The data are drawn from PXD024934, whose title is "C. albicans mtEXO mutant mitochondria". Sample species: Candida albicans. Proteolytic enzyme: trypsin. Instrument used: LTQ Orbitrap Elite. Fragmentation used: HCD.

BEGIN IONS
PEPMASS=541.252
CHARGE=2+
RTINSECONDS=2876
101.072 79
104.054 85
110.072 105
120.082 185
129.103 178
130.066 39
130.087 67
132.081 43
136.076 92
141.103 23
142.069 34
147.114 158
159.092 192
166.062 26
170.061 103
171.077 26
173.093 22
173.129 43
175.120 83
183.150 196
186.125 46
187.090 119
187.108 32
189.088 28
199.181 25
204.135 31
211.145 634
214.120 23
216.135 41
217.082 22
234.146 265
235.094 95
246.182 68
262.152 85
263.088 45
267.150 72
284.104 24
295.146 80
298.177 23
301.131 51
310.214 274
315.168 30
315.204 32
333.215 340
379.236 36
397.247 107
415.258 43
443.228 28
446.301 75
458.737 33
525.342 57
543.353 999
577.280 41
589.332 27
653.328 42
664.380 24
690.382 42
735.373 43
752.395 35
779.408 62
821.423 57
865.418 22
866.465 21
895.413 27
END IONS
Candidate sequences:
1. WC[Carbamidomethyl]FQQQGK: 0.90
Elemental formula: C48H68N14O13S; Calculated monoisotopic mass: 1080.4811 Da; Matched intensity: 18%; Bond coverage: 4 of 7; Protein: Dolichyl-diphosphooligosaccharide--protein glycosyltransferase subunit WBP1 (WBP1, A0A1D8PF22); Measured neutral mass: 1080.489 Da; Order not fixed by the main ion series: F3-Q6
Peak annotations:
- 101.072: immonium Q
- 120.082: immonium F
- 129.103: y1-H2O
- 130.087: y1-NH3
- 147.114: y1
- 159.092: immonium W
- 186.125: y2-H2O
- 187.108: y2-NH3
- 204.135: y2
- 315.168: y3-NH3
- 443.228: y4-NH3
- 735.373: y6
- 895.413: y7